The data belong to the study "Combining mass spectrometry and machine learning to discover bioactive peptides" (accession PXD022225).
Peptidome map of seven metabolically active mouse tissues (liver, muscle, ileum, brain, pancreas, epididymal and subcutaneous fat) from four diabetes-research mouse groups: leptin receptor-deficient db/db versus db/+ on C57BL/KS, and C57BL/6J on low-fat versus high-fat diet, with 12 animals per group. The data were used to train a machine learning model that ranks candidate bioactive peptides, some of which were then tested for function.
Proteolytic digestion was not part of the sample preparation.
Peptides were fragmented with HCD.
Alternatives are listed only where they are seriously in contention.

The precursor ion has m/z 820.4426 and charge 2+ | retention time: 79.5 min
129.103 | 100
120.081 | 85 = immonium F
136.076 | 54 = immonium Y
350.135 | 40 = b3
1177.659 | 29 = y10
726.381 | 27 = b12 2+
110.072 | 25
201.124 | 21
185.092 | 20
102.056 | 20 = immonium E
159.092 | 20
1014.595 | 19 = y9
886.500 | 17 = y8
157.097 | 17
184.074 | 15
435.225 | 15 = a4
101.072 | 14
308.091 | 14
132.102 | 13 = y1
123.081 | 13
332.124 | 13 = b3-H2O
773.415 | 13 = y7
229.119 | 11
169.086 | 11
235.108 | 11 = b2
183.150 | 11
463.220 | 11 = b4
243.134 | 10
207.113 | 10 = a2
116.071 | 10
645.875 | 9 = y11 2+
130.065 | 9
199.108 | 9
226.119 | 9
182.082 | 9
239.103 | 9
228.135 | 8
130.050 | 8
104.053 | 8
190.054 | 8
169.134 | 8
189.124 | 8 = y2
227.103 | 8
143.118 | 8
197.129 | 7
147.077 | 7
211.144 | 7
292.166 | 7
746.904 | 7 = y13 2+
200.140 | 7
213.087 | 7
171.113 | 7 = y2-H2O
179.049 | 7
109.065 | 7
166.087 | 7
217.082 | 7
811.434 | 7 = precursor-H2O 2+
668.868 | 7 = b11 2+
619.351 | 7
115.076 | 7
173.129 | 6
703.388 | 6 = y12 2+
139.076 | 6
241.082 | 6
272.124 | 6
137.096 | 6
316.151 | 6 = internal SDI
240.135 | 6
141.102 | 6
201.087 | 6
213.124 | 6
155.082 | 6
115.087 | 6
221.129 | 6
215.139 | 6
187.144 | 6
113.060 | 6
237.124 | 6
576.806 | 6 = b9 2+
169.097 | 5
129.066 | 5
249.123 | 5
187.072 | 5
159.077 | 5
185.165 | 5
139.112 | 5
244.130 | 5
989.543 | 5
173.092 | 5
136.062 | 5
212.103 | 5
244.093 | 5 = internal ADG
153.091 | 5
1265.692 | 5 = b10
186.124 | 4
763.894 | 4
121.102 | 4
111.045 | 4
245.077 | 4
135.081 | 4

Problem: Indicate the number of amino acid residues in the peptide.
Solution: Number of residues: 14.

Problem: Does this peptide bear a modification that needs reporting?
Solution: Negative.

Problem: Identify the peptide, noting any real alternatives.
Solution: {"FSDIYKIREIADGL": 0.99}

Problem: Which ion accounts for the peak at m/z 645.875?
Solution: You are looking at y11 2+ at m/z 645.875, which corresponds to the last 11 residues (IYKIREIADGL), charge 2+.

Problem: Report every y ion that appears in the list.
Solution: y1, y2, y7, y8, y9, y10, y11, y12 and y13.

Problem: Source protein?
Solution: Translationally-controlled tumor protein (Tpt1, P63028), residues 14 to 27.